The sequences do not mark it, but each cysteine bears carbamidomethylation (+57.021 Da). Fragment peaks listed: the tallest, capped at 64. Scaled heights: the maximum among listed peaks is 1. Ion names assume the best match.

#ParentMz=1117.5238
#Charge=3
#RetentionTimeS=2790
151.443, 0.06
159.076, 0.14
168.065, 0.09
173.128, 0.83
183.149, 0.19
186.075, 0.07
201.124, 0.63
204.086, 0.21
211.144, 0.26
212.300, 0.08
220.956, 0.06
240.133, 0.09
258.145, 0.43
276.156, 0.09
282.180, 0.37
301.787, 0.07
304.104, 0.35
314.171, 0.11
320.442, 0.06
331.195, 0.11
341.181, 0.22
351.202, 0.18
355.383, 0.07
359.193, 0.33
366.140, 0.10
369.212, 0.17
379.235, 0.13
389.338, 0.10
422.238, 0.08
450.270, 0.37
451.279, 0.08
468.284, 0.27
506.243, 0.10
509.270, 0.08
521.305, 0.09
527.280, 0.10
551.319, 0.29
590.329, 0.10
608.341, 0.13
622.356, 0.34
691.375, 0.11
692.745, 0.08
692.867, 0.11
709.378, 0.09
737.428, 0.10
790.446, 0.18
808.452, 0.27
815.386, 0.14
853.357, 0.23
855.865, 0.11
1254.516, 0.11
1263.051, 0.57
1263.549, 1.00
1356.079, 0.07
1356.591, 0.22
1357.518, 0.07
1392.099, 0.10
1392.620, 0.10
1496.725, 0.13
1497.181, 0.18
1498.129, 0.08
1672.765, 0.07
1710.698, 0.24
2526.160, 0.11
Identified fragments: 276.156 y2, 506.243 y4, 853.357 y7, 1710.698 y15, 855.865 y15++, 1263.051 y24++, 1356.079 y26++, 201.124 b2, 258.145 b3, 359.193 b4, 1254.516 y24-NH3++, 240.133 b3-H2O, 341.181 b4-H2O, 551.319 b6-H2O, 622.356 b7-H2O, 709.378 b8-H2O, 808.452 b9-H2O, 173.128 a2, 331.195 a4, 159.076 GT internal, 183.149 PL-CO internal, 211.144 PL internal, 282.180 PLA internal, 369.212 GTPL internal, 468.284 PLASV internal, 1263.549 y24++ M+1, 1356.591 y26++ M+1
Call: TVGTPLASVPGSTNTGTVPGSERESDSMETEEK (0.90)
Modifications: none
Chemical formula: C136H224N38O58S
Precursor mass error: +0.8 ppm
Matched intensity: 64%
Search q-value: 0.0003
Protein's organism: Bos taurus
Precursor neutral mass: 3349.550 Da
Residues whose order the peaks leave open: T1-V2, P5-A7, S8-V9, P10-V18, P19-D26, S27-E29, T30-E31, E32-K33

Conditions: Species: Bos taurus. The sample: material: anterior pituitary; time: 21 weeks of age. Digestion: trypsin. The peptide ions were fragmented by HCD; the mass spectrometer was Q Exactive HF.